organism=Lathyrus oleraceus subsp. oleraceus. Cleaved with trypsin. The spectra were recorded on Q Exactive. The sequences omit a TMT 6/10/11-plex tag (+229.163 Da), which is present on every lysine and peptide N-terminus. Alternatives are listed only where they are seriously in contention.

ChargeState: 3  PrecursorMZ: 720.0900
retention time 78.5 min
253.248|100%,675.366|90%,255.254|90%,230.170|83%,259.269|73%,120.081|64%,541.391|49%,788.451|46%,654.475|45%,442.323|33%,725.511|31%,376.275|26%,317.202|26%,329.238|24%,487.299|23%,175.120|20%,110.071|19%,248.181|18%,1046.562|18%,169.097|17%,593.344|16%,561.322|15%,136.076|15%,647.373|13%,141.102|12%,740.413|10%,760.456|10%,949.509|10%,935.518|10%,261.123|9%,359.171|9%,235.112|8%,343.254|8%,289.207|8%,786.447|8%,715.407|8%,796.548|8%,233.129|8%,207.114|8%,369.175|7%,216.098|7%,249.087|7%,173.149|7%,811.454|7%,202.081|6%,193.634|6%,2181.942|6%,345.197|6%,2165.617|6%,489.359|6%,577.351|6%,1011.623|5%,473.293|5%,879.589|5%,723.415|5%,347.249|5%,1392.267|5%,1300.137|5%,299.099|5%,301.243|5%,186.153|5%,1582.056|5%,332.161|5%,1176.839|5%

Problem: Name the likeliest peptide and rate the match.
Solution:
* VLVLAATNTPYALDQAIR: 99%

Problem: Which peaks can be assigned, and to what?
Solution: {"intact tag": 230.170, "b(3)": 541.391, "b(4)": 654.475, "b(2)": 442.323, "b(5)": 725.511, "b(1)": 329.238, "y(4)": 487.299, "y(1)": 175.120, "y(9)": 1046.562, "Y immonium": 136.076, "y(8)": 949.509, "y(7)": 786.447, "y(6)": 715.407, "b(6)": 796.548, "b(7)-H2O": 879.589, "a(1)": 301.243, "int(PYA)": 332.161}

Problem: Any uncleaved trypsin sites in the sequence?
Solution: None present.

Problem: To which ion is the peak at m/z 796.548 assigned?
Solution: The annotation at m/z 796.548 is b(6), which stands for the first 6 residues (VLVLAA), charge 1+.

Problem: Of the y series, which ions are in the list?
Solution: y1, y4, y6, y7, y8 and y9.